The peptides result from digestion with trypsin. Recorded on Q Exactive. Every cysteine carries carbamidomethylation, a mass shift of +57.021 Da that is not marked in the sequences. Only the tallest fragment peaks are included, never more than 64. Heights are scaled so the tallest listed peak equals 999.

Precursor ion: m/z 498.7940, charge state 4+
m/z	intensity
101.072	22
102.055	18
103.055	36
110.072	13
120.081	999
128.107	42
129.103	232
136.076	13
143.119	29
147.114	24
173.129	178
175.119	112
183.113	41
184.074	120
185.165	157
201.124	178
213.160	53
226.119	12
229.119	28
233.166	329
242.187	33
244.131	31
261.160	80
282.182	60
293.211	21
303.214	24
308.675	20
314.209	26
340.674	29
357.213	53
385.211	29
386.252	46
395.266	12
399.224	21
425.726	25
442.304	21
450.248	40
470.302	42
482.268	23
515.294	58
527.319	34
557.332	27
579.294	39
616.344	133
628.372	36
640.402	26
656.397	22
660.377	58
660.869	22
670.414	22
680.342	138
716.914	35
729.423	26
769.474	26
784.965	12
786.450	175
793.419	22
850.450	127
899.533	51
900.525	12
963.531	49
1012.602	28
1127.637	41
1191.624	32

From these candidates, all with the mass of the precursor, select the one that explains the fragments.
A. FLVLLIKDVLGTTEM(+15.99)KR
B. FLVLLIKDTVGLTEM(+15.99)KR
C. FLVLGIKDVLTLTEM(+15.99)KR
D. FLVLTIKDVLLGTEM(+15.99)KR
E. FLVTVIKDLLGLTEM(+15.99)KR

(E)
b and y ions matched: 7 for A, 10 for B, 8 for C, 11 for D and 14 for E.

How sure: 0.99
Matched peaks: 102.055 immonium E, 120.081 immonium F, 173.129 VT-CO internal, 175.119 y1, 183.113 VT-H2O internal, 185.165 LV-CO internal, 201.124 VT internal, 213.160 LV internal, 229.119 DL internal, 233.166 a2, 242.187 IK internal, 244.131 KD internal, 261.160 b2, 303.214 y2, 308.675 y5-CH4SO++, 314.209 LVT internal, 340.674 y5++, 357.213 IKD internal, 386.252 y3-CH4SO, 399.224 DLLG internal, 425.726 y7++, 442.304 TVIK internal, 450.248 y3, 482.268 y8++, 515.294 y4-CH4SO, 579.294 y4, 616.344 y5-CH4SO, 628.372 y11-CH4SO++, 660.377 y11++, 680.342 y5, 716.914 y12++, 729.423 y6-CH4SO, 786.450 y7-CH4SO, 793.419 y6, 850.450 y7, 899.533 b8-NH3, 900.525 b16-H2O++, 963.531 y8, 1012.602 b9-NH3, 1127.637 y10-CH4SO